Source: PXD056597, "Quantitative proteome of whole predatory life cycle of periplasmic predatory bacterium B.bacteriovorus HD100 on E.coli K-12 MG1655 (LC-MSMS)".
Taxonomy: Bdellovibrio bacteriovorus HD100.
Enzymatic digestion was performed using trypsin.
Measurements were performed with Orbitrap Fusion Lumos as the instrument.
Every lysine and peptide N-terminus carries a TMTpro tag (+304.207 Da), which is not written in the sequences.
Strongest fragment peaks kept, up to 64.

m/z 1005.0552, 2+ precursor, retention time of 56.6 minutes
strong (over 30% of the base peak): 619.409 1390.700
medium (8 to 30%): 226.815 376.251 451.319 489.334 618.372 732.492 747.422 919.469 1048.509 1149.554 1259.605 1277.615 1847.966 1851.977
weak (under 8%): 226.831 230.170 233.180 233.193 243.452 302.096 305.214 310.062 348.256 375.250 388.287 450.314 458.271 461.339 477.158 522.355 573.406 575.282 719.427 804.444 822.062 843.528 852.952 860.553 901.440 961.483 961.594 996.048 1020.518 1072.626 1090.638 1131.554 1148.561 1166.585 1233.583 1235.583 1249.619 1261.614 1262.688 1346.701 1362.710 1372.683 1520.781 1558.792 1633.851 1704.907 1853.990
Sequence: AIEEGDETQLPAK
ID confidence: confident
Elemental formula: C75[13C]14H147N17[15N]4O30
Calculated monoisotopic mass: 2008.0974 Da
Intensity explained: 79%
Bond coverage: 12 of 12
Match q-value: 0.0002
Precursor neutral mass: 2008.096 Da
Order not shown by the fragments: none
Peak assignments:
- y1 +K, 451.32
- y2 +A, 522.36
- y3 +P, 619.41
- y4 +L, 732.49
- y5 +Q, 860.55
- y6 +T, 961.59
- y7 +E, 1090.64
- y9 +GD, 1262.69
- y11 +EE, 1520.78
- y12 +I, 1633.85
- b1 +A, 376.25
- b2 +I, 489.33
- b3 +E, 618.37
- b4 +E, 747.42
- b5 +G, 804.44
- b6 +D, 919.47
- b7 +E, 1048.51
- b8 +T, 1149.55
- b9 +Q, 1277.62
- b10 +L, 1390.70
- b12 +PA, 1558.79
- y5-NH3, 843.53
- y7-H2O, 1072.63
- b8-H2O, 1131.55
- b9-H2O, 1259.61
- b10-H2O, 1372.68
- a1, 348.26
- a2, 461.34
- a4, 719.43
- a7, 1020.52
- a9, 1249.62
- a10, 1362.71
- precursor-H2O(2+), 996.05
- internal EGD, 302.10
- intact tag, 305.21